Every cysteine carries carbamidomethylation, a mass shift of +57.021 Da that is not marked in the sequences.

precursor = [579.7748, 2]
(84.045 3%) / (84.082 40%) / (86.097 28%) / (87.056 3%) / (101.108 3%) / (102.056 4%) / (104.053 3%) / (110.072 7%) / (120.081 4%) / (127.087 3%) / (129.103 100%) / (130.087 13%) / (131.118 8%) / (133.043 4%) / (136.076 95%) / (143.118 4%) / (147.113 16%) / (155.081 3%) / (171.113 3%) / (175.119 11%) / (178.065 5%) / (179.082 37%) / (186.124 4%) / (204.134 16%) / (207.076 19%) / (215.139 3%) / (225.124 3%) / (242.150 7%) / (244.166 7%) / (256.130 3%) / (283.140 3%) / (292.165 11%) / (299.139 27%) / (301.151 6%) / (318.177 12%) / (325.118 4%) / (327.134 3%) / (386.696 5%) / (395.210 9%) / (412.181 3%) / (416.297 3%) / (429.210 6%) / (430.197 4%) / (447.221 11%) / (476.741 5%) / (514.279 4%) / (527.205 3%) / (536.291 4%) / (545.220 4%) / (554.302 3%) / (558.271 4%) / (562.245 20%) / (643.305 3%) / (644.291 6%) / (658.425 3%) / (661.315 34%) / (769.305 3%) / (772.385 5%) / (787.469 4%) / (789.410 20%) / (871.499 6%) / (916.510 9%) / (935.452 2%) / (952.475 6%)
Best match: (carb)-YYKVDENGK
Match confidence: 99%
Calculated mass: 1157.5353 Da
Mass error: -0.2 ppm
Bond coverage: 8 of 8
Source protein: Ubiquitin-ribosomal protein eS31 fusion protein (RPS27A, P62979)
Protein positions: 105-113
Species: Homo sapiens
Neutral mass: 1157.535 Da
Residues the ladder does not order: none
Ion assignments: y1 = 147.113; y2 = 204.134; y3 = 318.177; y4 = 447.221; y5 = 562.245; y6 = 661.315; y7 = 789.410; y7++ = 395.210; y8 = 952.475; y8++ = 476.741; b1 = 207.076; y1-H2O = 129.103; y1-NH3 = 130.087; y2-H2O = 186.124; y3-NH3 = 301.151; y4-H2O = 429.210; y4-NH3 = 430.197; y5-NH3 = 545.220; y6-H2O = 643.305; y6-NH3 = 644.291; y7-NH3 = 772.385; y7-NH3++ = 386.696; y8-NH3 = 935.452; b6-H2O++ = 412.181; a1 = 179.082; internal-YK = 292.165; Imm-E-H2O = 84.045; Imm-K-NH3 = 84.082; Imm-N = 87.056; Imm-K = 101.108; Imm-E = 102.056; Imm-Y = 136.076

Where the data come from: This one is from Homo sapiens. Sample conditions: material: lung tissue; clinical group: lung squamous cell carcinoma tumor; method: label-free LC-MS/MS, Q Exactive, basic reversed-phase fractionation; fraction: bRPLC fraction 10. Proteins were digested with trypsin. Precursors were fragmented using HCD.